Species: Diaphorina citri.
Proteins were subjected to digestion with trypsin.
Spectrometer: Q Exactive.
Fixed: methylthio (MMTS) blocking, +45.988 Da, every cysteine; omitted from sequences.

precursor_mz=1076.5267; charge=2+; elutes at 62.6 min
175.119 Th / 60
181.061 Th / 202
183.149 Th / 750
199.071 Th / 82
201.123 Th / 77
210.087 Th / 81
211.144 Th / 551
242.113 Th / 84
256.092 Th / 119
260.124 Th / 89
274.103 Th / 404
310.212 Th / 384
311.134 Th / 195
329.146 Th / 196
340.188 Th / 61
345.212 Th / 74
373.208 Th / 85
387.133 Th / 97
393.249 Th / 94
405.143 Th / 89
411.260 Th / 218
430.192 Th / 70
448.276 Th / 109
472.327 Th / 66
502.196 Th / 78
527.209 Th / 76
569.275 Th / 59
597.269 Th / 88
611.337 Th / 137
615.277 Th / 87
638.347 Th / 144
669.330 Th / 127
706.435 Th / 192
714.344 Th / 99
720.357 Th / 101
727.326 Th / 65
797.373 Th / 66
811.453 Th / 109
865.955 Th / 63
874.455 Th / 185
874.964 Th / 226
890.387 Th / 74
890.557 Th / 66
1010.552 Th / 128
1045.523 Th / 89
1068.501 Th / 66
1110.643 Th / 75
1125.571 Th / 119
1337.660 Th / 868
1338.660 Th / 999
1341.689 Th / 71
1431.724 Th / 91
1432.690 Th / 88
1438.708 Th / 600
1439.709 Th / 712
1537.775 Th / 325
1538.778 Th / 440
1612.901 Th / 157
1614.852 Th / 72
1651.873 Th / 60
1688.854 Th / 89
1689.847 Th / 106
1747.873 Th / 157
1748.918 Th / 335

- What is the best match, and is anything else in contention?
  ESGMPIVTPDDAQSLYSTLK, 99%

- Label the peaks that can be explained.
  199.07: b2-H2O, 256.09: b3-H2O, 274.10: b3, 310.21: internal PIV, 387.13: b4-H2O, 405.14: b4, 411.26: internal PIVT, 448.28: y4, 502.20: b5, 527.21: internal PDDAQ, 597.27: b6-H2O, 611.34: y5, 615.28: b6, 669.33: y12++, 714.34: b7, 811.45: y7, 865.96: y16-NH3++, 874.46: y16++, 874.96: y16++ 13C, 1010.55: y9, 1125.57: y10, 1337.66: y12, 1338.66: y12 13C, 1438.71: y13, 1439.71: y13 13C, 1537.78: y14, 1538.78: y14 13C